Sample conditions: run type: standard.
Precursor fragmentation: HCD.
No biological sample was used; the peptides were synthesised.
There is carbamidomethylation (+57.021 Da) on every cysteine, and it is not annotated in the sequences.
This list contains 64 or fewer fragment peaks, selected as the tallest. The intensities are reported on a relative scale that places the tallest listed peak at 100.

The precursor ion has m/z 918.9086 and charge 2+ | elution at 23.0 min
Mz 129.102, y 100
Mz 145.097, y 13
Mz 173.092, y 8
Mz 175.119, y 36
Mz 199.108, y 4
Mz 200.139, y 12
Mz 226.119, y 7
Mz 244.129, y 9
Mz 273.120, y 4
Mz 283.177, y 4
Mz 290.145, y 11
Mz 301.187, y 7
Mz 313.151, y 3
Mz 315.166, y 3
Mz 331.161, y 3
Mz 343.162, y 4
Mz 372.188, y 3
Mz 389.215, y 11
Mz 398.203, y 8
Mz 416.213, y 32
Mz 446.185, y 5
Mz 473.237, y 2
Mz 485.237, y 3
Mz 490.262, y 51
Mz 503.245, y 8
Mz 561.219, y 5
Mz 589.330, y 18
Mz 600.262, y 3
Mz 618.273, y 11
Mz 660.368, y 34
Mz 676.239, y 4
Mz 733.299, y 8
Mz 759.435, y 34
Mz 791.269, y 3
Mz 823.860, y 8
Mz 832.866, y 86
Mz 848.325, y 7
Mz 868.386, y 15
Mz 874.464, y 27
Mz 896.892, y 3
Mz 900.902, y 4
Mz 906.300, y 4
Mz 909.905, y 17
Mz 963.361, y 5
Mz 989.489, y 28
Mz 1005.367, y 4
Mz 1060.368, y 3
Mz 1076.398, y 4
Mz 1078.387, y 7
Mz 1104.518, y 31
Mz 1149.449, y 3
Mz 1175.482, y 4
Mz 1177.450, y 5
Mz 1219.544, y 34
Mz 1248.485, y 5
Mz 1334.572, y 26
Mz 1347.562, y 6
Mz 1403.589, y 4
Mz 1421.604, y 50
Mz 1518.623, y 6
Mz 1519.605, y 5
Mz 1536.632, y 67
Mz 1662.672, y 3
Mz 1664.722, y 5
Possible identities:
1. TAKDSDDDDDVAVTVDR 0.99
Mods: none
Neutral mass: 1835.803 Da
Residues whose order the peaks leave open: none
Assignments: a2+ at 145.097; b2+ at 173.092; y1+ at 175.119; internal AK at 200.139; internal KD at 244.129; y2-NH3+ at 273.120; b3-H2O+ at 283.177; y2+ at 290.145; b3+ at 301.187; internal KDS-H2O at 313.151; internal AKD at 315.166; internal KDS at 331.161; y3-NH3+ at 372.188; y3+ at 389.215; b4-H2O+ at 398.203; b4+ at 416.213; y4-NH3+ at 473.237; b5-H2O+ at 485.237; y4+ at 490.262; b5+ at 503.245; y5+ at 589.330; b6-H2O+ at 600.262; b6+ at 618.273; y6+ at 660.368; b7+ at 733.299; y7+ at 759.435; y15-H2O++ at 823.860; y15++ at 832.866; b8+ at 848.325; y16++ at 868.386; y8+ at 874.464; parent-H2O++ at 909.905; b9+ at 963.361; y9+ at 989.489; b10-H2O+ at 1060.368; b10+ at 1078.387; y10+ at 1104.518; a11+ at 1149.449; b11+ at 1177.450; y11+ at 1219.544; b12+ at 1248.485; y12+ at 1334.572; b13+ at 1347.562; y13-H2O+ at 1403.589; y13+ at 1421.604; y14-H2O+ at 1518.623; y14-NH3+ at 1519.605; y14+ at 1536.632; y15+ at 1664.722